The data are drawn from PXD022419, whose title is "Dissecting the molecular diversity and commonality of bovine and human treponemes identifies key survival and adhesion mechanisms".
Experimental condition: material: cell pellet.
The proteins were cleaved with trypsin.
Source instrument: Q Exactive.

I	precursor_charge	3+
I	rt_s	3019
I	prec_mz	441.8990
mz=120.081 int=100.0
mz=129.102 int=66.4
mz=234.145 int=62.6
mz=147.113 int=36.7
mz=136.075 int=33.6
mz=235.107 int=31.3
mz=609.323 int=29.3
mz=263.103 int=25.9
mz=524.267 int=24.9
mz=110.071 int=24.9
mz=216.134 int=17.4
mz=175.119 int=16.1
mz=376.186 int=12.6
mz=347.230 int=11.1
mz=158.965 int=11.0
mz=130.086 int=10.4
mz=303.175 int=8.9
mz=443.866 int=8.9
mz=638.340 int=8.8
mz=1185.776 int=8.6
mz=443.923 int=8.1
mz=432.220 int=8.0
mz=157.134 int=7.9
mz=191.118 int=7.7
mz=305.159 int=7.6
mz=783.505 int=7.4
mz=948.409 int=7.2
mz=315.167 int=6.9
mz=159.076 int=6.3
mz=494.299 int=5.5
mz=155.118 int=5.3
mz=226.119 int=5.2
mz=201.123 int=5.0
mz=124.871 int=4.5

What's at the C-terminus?
Lysine, i.e. K.

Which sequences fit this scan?
1) KDAESALDFLSK (almost certain, 99%)

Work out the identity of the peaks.
120.08 = immonium F, 129.10 = y(1)-H2O, 130.09 = y(1)-NH3, 147.11 = y(1), 159.08 = int. SA, 201.12 = int. LS, 216.13 = a(2), 226.12 = b(2)-H2O, 234.15 = y(2), 235.11 = int. DF-CO, 263.10 = int. DF, 315.17 = b(3), 347.23 = y(3), 376.19 = int. LDF, 494.30 = y(4), 609.32 = y(5)

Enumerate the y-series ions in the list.
y1, y2, y3, y4 and y5.

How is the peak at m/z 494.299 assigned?
mz=494.299; ion=y(4); description=the last 4 residues (FLSK), charge 1+

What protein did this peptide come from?
CarD family transcriptional regulator (FUT82_12310, A0A0B7GUN2, Treponema phagedenis), residues 69 to 80.

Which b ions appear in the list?
b3.